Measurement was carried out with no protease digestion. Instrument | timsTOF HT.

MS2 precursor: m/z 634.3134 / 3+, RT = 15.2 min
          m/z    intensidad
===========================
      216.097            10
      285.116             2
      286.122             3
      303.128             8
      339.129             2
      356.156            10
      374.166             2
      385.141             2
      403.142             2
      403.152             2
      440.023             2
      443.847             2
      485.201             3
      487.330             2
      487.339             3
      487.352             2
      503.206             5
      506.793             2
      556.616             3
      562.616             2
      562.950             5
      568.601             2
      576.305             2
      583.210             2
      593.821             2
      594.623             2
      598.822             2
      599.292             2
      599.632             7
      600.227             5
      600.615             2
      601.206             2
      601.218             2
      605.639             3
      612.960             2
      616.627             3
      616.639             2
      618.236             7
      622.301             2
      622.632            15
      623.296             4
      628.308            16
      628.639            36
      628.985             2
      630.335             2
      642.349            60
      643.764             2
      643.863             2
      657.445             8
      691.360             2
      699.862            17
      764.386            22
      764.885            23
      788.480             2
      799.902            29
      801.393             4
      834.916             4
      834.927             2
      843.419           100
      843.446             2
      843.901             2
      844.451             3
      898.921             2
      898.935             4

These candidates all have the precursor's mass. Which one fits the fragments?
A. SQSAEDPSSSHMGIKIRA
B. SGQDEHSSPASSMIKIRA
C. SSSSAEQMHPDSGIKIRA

The answer is SQSAEDPSSSHMGIKIRA, option A. Matches (b and y ions) = 15 for A, 1 for B and 2 for C.

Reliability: confident, 99%
Labelled peaks:
487.339 y4
657.445 y6
788.480 y7
506.793 y9(2+)
593.821 y11(2+)
642.349 y12(2+)
699.862 y13(2+)
764.386 y14(2+)
799.902 y15(2+)
843.419 y16(2+)
562.616 y16(3+)
216.097 b2
303.128 b3
374.166 b4
503.206 b5
618.236 b6
691.360 y13-NH3(2+)
834.916 y16-NH3(2+)
898.935 y17-NH3(2+)
285.116 b3-H2O
356.156 b4-H2O
485.201 b5-H2O
600.227 b6-H2O
601.206 b6-NH3
628.308 precursor-H2O(3+)
628.639 precursor-NH3(3+)
764.885 y14(2+) iso1